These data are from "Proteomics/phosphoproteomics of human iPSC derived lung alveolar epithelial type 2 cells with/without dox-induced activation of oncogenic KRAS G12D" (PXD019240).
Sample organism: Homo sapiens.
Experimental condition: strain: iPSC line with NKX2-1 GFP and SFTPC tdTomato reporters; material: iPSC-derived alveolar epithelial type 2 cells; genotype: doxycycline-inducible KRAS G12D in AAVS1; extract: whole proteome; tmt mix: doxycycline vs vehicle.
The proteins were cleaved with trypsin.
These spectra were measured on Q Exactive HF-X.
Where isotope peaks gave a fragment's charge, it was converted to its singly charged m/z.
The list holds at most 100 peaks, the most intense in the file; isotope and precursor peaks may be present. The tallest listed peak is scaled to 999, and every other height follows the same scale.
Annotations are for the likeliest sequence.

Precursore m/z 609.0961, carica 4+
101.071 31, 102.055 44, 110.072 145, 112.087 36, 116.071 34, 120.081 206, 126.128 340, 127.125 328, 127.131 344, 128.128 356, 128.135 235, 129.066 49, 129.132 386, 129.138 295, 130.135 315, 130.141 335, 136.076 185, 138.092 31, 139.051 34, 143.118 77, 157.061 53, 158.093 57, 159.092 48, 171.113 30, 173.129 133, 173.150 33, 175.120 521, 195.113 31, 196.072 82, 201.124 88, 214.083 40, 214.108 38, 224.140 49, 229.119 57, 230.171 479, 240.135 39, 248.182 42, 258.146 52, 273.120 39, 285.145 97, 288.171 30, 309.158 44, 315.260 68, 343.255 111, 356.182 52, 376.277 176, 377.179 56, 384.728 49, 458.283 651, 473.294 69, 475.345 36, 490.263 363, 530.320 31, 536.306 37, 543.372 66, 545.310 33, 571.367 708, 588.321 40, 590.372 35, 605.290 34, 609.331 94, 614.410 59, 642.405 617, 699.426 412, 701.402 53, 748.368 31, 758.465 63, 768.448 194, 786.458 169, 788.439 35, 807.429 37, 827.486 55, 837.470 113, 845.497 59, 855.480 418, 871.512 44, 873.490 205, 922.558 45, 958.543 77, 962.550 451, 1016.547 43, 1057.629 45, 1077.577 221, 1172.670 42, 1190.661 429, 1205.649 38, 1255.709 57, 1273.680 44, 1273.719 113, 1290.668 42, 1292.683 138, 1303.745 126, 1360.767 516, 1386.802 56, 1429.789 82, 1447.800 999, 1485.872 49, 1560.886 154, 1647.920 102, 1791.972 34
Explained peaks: y1 +R (175.12); y3 +SD (377.18); y4 +L (490.26); y5 +D (605.29); y6 +K[TMT6plex] (962.55); y7 +D (1077.58); y8 +L (1190.66); y9 +I (1303.75); y10 +G (1360.77); y11 +S (1447.80); y12 +L (1560.89); y13 +S (1647.92); y15 +GS (1791.97); b1 +[TMT6plex]-I (343.26); b2 +D (458.28); b3 +L (571.37); b4 +A (642.41); b5 +G (699.43); b6 +S (786.46); b7 +S (873.49); y1-NH3 (158.09); y2-NH3 (273.12); y11-H2O (1429.79); b6-H2O (768.45); b7-H2O (855.48); a1 (315.26); a3 (543.37); a4 (614.41); a6 (758.47); a7 (845.50); int AG-CO (101.07); int AG (129.07); int GI-CO (143.12); int GI (171.11); int SL-CO (173.13); int SL (201.12); int DL (229.12); int LSG-H2O (240.14); int LSG (258.15); int DK[TMT6plex] (473.29); int DK[TMT6plex]D (588.32); int LDK[TMT6plex]D (701.40); imm R-NH3 (112.09); tag ion (230.17); reporter ion (126.13); reporter ion (127.13); reporter ion (127.13); reporter ion (128.13); reporter ion (128.14); reporter ion (129.13); reporter ion (129.14); reporter ion (130.14); reporter ion (130.14)
Best hit: [TMT6plex]-IDLAGSSLSGILDK[TMT6plex]DLSDR
Confidence: very strong
Precursor mass error: +1.0 ppm
Matched intensity: 81%
Bond coverage: 17 of 18
Source protein: SH3 domain-containing kinase-binding protein 1 (SH3KBP1, Q96B97)
Position in protein: 439-457
Organism: Homo sapiens
Measured neutral mass: 2432.355 Da
Residues the ladder does not order: S17-D18